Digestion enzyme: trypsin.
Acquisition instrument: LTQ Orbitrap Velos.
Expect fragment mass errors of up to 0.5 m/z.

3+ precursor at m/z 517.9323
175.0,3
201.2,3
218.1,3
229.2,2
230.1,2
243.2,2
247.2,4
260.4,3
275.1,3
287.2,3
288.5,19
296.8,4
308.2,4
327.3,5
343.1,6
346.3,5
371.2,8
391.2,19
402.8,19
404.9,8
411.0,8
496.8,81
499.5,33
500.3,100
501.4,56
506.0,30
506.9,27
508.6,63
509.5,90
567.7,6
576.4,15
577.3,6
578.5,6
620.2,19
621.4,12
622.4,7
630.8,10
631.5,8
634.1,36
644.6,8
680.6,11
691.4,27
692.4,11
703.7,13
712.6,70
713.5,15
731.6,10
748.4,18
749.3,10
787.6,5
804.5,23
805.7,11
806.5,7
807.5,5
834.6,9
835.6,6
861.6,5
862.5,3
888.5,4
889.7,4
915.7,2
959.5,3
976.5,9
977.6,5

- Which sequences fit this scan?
  KYNDVQLDGKPM(ox)K
Reliability: very high

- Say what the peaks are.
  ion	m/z
y(3)	391.2
y(5)	576.4
y(6)	691.4
y(6) 2+	346.3
y(7)	804.5
y(7) 2+	402.8
y(11) 2+	630.8
y(12) 2+	712.6
b(5)	620.2
b(6)	748.4
b(7)	861.6
b(8)	976.5
b(12) 2+ or y(12)-H2O 2+	703.7
y(5) 13C	577.3
y(6) 13C	692.4
b(6) 13C	749.3
y(7) 13C	805.7
b(7) 13C	862.5
b(8) 13C	977.6

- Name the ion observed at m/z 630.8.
  The identity of the m/z 630.8 peak is y(11) 2+: the last 11 residues (NDVQLDGKPMK), charge 2+.

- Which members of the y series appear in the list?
  y3, y5, y6, y7, y11 and y12.

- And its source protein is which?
  THO complex subunit 4A (ALY1, Q8L773), residues 147 to 159; number of other genes with the same peptide: 2.